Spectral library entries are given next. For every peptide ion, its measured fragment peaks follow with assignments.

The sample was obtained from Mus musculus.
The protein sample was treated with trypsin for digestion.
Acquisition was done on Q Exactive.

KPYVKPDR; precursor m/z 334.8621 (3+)
101.07 <3%>; 101.11 <3%> [a1]; 102.06 <4%>; 110.07 <14%>; 111.09 <1%>;
112.09 <5%> [imm(R-NH3)]; 113.07 <2%>; 116.07 <2%>; 120.08 <1%>; 127.09 <2%>;
129.10 <100%>; 130.09 <6%>; 136.08 <16%> [imm(Y)]; 147.11 <8%>; 149.02 <9%>;
157.11 <2%> [y1-H2O]; 158.09 <3%> [y1-NH3]; 171.15 <2%>; 175.12 <51%> [y1]; 194.10 <20%> [y3++];
211.11 <1%>; 226.15 <5%> [b2]; 228.17 <6%> [internal VK]; 233.13 <50%> [internal PY-CO]; 235.14 <10%>;
241.99 <10%>; 250.99 <12%>; 256.65 <3%>; 258.15 <3%> [y4++]; 261.12 <43%> [internal PY];
272.17 <3%>; 290.15 <10%> [y2]; 292.16 <7%> [y7+++]; 299.67 <2%>; 307.69 <3%> [y5++];
312.18 <2%>; 325.22 <2%> [internal VKP]; 325.69 <1%>; 329.19 <18%> [precursor-NH3+++]; 360.19 <16%> [internal PYV];
370.17 <5%> [y3-NH3]; 371.21 <3%> [b3-H2O]; 372.19 <8%> [b3-NH3]; 375.24 <4%>; 387.20 <77%> [y3];
389.22 <23%> [b3]; 392.72 <4%>; 401.72 <4%>; 429.23 <3%> [y7-NH3++]; 437.74 <76%> [y7++];
443.27 <5%>; 457.24 <5%>; 460.29 <3%> [a4]; 465.75 <1%>; 471.26 <5%> [b4-NH3];
488.29 <10%> [b4]; 513.29 <3%>; 515.29 <33%> [y4]; 539.31 <3%>; 555.30 <3%>;
614.36 <51%> [y5]; 616.38 <2%> [b5]; 700.36 <2%> [internal PYVKPD]; 777.43 <29%> [y6]
Estimated probability: 0.99

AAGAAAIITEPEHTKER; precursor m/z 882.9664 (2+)
129.10 <11%>; 143.08 <8%> [b2]; 147.11 <11%>; 169.10 <6%>; 175.12 <20%> [y1];
200.10 <33%> [b3]; 214.12 <5%> [internal AAA]; 226.12 <10%>; 235.11 <7%>; 243.14 <16%> [a4];
260.20 <8%>; 263.10 <12%>; 271.14 <45%> [b4]; 297.16 <22%>; 314.18 <17%> [a5];
327.20 <6%> [internal AAAI]; 339.20 <5%>; 342.18 <58%> [b5]; 368.19 <25%>; 384.22 <9%>;
385.22 <25%> [a6]; 395.21 <5%> [b6-H2O]; 410.24 <14%>; 413.21 <95%> [b6]; 427.27 <6%>;
432.26 <6%> [y3]; 455.26 <29%>; 481.28 <15%>; 498.30 <20%> [a7]; 508.29 <9%> [b7-H2O];
522.29 <92%>; 526.30 <62%> [b7]; 533.31 <8%> [y4]; 568.35 <9%>; 620.32 <7%> [y10++];
625.30 <5%>; 639.38 <12%> [b8]; 670.36 <14%> [y5]; 676.86 <9%> [y11++]; 712.38 <8%> [y12++];
712.88 <17%>; 747.89 <11%> [y13++]; 748.40 <12%> [y13++ isotope]; 758.88 <5%>; 768.54 <12%>;
769.54 <35%>; 783.42 <6%> [y14++]; 811.93 <7%> [y15++]; 873.97 <9%> [precursor-H2O++]; 874.46 <12%> [precursor-H2O++ isotope];
896.46 <98%> [y7]; 1025.50 <27%> [y8]; 1126.55 <91%> [y9]; 1132.58 <10%>; 1133.60 <7%>;
1134.64 <6%>; 1221.61 <6%> [y10-H2O]; 1239.63 <100%> [y10]; 1243.65 <8%>; 1244.57 <68%>;
1352.72 <38%> [y11]; 1353.72 <38%> [y11 isotope]; 1423.76 <23%> [y12]; 1494.79 <12%> [y13]
Estimated probability: 0.99